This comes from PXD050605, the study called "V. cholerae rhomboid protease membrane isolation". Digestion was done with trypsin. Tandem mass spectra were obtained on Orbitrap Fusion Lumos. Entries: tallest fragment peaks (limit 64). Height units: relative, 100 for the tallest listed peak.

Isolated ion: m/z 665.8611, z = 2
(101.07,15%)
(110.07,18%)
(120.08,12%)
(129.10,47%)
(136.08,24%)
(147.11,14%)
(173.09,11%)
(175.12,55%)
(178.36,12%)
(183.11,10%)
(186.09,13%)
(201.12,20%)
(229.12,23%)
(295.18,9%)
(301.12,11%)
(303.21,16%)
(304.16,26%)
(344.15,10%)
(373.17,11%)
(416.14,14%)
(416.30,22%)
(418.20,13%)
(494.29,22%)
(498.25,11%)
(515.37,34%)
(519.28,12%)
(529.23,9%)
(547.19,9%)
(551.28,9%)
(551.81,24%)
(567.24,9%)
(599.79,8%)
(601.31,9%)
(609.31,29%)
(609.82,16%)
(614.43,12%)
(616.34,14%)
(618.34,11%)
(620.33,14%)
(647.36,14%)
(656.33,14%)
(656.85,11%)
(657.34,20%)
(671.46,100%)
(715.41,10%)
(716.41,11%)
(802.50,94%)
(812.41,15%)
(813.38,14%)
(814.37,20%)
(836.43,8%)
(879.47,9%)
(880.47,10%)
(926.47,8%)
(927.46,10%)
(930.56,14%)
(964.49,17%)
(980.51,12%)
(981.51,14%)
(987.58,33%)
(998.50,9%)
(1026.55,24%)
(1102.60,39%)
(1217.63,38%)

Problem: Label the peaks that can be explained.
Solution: y1 +R = 175.12; y2 +K = 303.21; y3 +L = 416.30; y4 +V = 515.37; y5 +V = 614.43; y6 +G = 671.46; y7 +M = 802.50; y8 +Q = 930.56; y9 +G = 987.58; y9++ = 494.29; y10 +D = 1102.60; y10++ = 551.81; y11 +D = 1217.63; y11++ = 609.31; b2 +ID = 229.12; b3 +D = 344.15; b5 +GQ = 529.23; a2 = 201.12; precursor-NH3++ = 657.34; int. GQ = 186.09; int. DGQ = 301.12; int. DDGQ = 416.14; immonium Q = 101.07

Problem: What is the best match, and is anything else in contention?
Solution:
  IDDGQMGVVLKR - firm, 99%